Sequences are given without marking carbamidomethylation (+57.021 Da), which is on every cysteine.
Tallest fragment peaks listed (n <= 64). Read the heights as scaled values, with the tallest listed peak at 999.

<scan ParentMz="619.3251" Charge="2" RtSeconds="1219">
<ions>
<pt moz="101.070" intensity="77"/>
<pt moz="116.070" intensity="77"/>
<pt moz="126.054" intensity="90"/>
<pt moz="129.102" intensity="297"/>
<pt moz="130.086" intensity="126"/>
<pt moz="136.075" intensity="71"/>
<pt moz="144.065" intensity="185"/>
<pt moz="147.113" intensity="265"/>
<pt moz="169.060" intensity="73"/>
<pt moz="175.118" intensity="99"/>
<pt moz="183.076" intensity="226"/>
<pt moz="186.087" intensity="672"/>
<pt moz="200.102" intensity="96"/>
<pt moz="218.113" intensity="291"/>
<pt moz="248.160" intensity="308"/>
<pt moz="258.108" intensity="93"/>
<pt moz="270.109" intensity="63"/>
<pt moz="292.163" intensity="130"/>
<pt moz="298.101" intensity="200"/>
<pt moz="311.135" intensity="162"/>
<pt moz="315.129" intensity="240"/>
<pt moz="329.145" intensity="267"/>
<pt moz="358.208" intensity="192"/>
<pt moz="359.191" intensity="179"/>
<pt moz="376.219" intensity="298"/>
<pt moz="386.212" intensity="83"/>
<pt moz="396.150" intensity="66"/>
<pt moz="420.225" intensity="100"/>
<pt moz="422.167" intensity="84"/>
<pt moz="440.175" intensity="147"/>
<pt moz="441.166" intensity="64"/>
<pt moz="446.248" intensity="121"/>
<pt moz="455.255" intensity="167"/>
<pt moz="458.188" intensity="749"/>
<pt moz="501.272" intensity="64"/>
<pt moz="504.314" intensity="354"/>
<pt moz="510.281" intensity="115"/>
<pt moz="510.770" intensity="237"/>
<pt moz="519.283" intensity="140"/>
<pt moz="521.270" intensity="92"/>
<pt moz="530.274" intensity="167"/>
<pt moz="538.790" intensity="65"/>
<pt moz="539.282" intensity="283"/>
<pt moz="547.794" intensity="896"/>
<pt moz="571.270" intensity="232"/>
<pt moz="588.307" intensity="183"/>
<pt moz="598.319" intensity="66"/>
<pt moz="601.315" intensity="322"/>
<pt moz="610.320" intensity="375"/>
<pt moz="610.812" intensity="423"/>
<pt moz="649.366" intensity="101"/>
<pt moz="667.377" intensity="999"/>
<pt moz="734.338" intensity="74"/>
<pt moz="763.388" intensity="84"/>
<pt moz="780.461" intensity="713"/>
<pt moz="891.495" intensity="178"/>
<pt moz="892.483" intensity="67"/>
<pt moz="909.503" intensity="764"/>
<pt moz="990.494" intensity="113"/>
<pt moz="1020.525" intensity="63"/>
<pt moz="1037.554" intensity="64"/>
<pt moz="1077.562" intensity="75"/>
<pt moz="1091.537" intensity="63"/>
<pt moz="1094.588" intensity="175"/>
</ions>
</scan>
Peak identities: 147.11 (y1 +K) | 248.16 (y2 +T) | 376.22 (y3 +Q) | 504.31 (y4 +K) | 667.38 (y5 +Y) | 780.46 (y6 +I) | 909.50 (y7 +E) | 455.26 (y7^2) | 1037.55 (y8 +Q) | 519.28 (y8^2) | 1094.59 (y9 +G) | 547.79 (y9^2) | 144.07 (b1 +[Acetyl]-T) | 329.15 (b3 +GQ) | 458.19 (b4 +E) | 571.27 (b5 +I) | 734.34 (b6 +Y) | 990.49 (b8 +KQ) | 1091.54 (b9 +T) | 129.10 (y1-H2O) | 130.09 (y1-NH3) | 358.21 (y3-H2O) | 359.19 (y3-NH3) | 649.37 (y5-H2O) | 891.50 (y7-H2O) | 892.48 (y7-NH3) | 446.25 (y7-H2O^2) | 510.28 (y8-H2O^2) | 510.77 (y8-NH3^2) | 1077.56 (y9-NH3) | 538.79 (y9-H2O^2) | 539.28 (y9-NH3^2) | 183.08 (b2-H2O) | 311.14 (b3-H2O) | 440.18 (b4-H2O) | 441.17 (b4-NH3) | 116.07 (a1) | 610.32 (precursor-H2O^2) | 610.81 (precursor-NH3^2) | 186.09 (internal GQ) | 258.11 (internal QE) | 292.16 (internal YK) | 315.13 (internal GQE) | 420.23 (internal YKQ) | 521.27 (internal YKQT) | 101.07 (immonium Q) | 136.08 (immonium Y)
Proposed sequence: [Acetyl]-TGQEIYKQTK [0.90]
Modifications: acetylation on the N-terminus; Formula: C54H88N14O19; Calculated monoisotopic mass: 1236.6350 Da; Error: +0.5 ppm; Residues whose order the peaks leave open: none

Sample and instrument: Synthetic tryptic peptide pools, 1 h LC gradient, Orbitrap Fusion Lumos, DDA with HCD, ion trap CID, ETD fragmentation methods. Conditions of this sample: run type: standard; material: synthetic tryptic peptide pool. These are HCD spectra. No biological sample was used; the peptides were synthesised.